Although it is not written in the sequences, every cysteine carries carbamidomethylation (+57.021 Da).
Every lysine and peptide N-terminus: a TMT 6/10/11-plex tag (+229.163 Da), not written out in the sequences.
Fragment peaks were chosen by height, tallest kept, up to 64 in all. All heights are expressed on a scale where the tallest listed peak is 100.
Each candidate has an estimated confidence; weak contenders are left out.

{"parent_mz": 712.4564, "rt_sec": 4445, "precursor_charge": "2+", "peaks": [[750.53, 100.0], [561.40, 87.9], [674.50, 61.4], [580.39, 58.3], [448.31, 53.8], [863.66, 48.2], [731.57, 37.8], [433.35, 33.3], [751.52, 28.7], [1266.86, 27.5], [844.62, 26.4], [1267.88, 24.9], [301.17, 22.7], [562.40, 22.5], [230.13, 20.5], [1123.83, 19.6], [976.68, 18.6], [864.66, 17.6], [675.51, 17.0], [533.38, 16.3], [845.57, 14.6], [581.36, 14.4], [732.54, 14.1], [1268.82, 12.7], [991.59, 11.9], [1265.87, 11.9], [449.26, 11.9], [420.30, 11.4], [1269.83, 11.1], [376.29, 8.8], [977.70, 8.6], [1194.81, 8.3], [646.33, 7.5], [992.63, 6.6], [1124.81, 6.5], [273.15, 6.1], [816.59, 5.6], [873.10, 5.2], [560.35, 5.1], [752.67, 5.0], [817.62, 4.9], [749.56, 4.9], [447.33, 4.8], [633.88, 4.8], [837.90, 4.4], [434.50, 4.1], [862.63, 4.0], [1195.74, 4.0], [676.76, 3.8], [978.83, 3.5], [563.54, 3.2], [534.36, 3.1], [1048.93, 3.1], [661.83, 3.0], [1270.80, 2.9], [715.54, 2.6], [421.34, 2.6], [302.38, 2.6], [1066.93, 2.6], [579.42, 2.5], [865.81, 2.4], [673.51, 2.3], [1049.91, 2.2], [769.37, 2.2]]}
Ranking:
#1 AFLIGIFGK, probability 99%
PTMs: only the fixed ones | Precursor mass error: -1.5 ppm | Backbone bonds with an ion: 8 of 8 | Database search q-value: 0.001 | Source protein: Uncharacterized protein (PECAL_2P24290, A0A8J2WVS5) | Location: 335-343 | Organism: Pelagomonas calceolata | Measured neutral mass: 1422.898 Da | Residues whose order the peaks leave open: none
Annotated peaks:
y1: 376.29
y2: 433.35
y3: 580.39
y5: 750.53
y6: 863.66
y7: 976.68
y8: 1123.83
b1: 301.17
b2: 448.31
b3: 561.40
b4: 674.50
b5: 731.57
b6: 844.62
b7: 991.59
a2: 420.30
a3: 533.38
a6: 816.59
y2 isotope: 434.50
b2 isotope: 449.26
y3 isotope: 581.36
b4 isotope: 675.51
b5 isotope: 732.54
y5 isotope: 751.52
b6 isotope: 845.57
y6 isotope: 864.66
y7 isotope: 977.70
b7 isotope: 992.63
y8 isotope: 1124.81

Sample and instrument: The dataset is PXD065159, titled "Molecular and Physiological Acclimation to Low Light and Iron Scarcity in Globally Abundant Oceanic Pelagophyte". Sample from Pelagomonas calceolata. Experimental condition: strain: CCMP1756; material: cells; medium: Aquil synthetic seawater; mixed conditions: iron replete, deplete and resupply at high and low light, day and night, plus pooled reference; fraction: 10. Peptides were produced with trypsin as the protease. The measurements used LTQ Orbitrap Velos as the mass spectrometer and CID for fragmentation. Fragment masses are of low resolution, good to about 0.5 m/z.